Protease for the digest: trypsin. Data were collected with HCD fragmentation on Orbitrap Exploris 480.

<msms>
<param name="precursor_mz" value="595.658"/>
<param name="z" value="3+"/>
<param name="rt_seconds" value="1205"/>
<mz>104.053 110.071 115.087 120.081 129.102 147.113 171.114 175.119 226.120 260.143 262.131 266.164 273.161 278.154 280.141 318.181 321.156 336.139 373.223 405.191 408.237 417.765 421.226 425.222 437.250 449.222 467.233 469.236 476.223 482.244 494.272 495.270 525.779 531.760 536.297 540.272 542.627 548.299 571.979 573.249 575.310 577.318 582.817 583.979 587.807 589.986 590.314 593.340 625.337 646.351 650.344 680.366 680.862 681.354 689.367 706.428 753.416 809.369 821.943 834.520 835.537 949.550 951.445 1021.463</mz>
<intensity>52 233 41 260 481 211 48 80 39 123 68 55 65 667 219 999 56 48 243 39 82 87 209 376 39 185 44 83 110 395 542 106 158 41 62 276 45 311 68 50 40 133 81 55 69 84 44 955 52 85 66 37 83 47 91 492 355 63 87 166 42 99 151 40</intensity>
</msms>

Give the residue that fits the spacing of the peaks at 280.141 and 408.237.
A residue mass of 128.095, that of lysine (K), matches the observed gap of 128.096.

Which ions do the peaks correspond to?
| m/z | ion |
|---|---|
| 175.119 | y1 |
| 437.250 | y3 |
| 494.272 | y4 |
| 593.340 | y5 |
| 706.428 | y6 |
| 834.520 | y7 |
| 417.765 | y7(2+) |
| 949.550 | y8 |
| 625.337 | y10(2+) |
| 689.367 | y11(2+) |
| 753.416 | y12(2+) |
| 821.943 | y13(2+) |
| 548.299 | y13(3+) |
| 571.979 | y14(3+) |
| 280.141 | b3 |
| 408.237 | b4 |
| 536.297 | b5 |
| 650.344 | b6 |
| 951.445 | b8 |
| 476.223 | b8(2+) |
| 540.272 | b9(2+) |
| 646.351 | b11(2+) |
| 321.156 | y2-17 |
| 680.366 | y11-18(2+) |
| 680.862 | y11-17(2+) |
| 262.131 | b3-18 |
| 531.760 | b9-17(2+) |
| 587.807 | b10-18(2+) |
| 115.087 | a2 |
| 589.986 | prec-17(3+) |
| 266.164 | internal HK |
| 110.071 | immonium H |

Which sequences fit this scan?
1. AAHKQNWDKIVGVYR [confident]